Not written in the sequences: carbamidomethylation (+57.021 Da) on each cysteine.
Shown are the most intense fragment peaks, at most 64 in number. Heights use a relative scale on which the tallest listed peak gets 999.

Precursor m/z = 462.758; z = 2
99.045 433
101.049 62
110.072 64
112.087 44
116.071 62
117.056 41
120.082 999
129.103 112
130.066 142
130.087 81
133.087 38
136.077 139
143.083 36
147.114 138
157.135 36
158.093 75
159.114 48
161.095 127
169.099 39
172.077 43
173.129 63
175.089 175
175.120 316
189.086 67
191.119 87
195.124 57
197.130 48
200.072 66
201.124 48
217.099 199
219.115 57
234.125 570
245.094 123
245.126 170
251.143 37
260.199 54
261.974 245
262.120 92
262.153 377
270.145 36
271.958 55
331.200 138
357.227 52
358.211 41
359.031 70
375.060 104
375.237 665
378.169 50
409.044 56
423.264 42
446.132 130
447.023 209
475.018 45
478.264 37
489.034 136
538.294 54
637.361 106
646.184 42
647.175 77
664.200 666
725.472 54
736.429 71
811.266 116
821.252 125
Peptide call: TSVVDYLK
Assignment confidence: probable, 90%
Other possibilities: none
Mods: none
Elemental formula: C42H69N9O14
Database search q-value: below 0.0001
Residues whose order the peaks leave open: T1-S2
Ion assignments:
ion	m/z
y1-H2O	129.103
y1-NH3	130.087
imm. Y	136.077
y1	147.114
a2	161.095
b2	189.086
y2	260.199
b3-H2O	270.145
y3	423.264
y4	538.294
y5	637.361
y6	736.429

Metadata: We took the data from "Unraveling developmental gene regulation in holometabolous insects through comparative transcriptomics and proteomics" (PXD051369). The analysed material came from Bombyx mori. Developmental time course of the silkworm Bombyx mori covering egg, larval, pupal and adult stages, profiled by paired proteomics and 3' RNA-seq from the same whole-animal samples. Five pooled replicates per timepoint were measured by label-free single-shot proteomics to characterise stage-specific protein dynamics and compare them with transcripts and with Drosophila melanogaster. Conditions of this sample: material: whole animal; time: egg, freshly laid (white); stage: egg. The protease here was trypsin. The measurements used Orbitrap Exploris 480 as the mass spectrometer and HCD for fragmentation.